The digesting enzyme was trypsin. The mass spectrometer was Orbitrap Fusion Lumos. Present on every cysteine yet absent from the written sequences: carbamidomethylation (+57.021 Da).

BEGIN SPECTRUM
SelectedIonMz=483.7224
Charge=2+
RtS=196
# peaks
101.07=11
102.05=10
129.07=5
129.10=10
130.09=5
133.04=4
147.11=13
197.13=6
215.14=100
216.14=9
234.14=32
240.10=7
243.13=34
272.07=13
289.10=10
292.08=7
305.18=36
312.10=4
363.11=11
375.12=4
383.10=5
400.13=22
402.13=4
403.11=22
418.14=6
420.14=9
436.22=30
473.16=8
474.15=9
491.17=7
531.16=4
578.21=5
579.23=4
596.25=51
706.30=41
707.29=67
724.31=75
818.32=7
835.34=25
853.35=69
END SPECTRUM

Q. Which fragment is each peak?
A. 147.11 [y1 +K], 234.14 [y2 +S], 305.18 [y3 +A], 436.22 [y4 +M], 596.25 [y5 +C], 724.31 [y6 +Q], 853.35 [y7 +E], 243.13 [b2 +LE], 129.10 [y1-H2O], 130.09 [y1-NH3], 579.23 [y5-NH3], 706.30 [y6-H2O], 707.29 [y6-NH3], 835.34 [y7-H2O], 215.14 [a2], 289.10 [QC internal], 292.08 [CM internal], 363.11 [CMA internal], 400.13 [EQC-H2O internal], 418.14 [EQC internal], 420.14 [QCM internal], 491.17 [QCMA internal], 101.07 [immonium Q], 102.05 [immonium E], 133.04 [immonium C(cam)]

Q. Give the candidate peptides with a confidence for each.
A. LEQCMASK
Assignment confidence: 99%

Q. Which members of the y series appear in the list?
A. y1, y2, y3, y4, y5, y6 and y7.

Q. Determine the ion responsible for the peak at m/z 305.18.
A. The peak at m/z 305.18 comes from y3, that is, the last 3 residues (ASK), charge 1+.

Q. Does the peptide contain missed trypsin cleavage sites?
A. Zero missed sites.

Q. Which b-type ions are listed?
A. b2.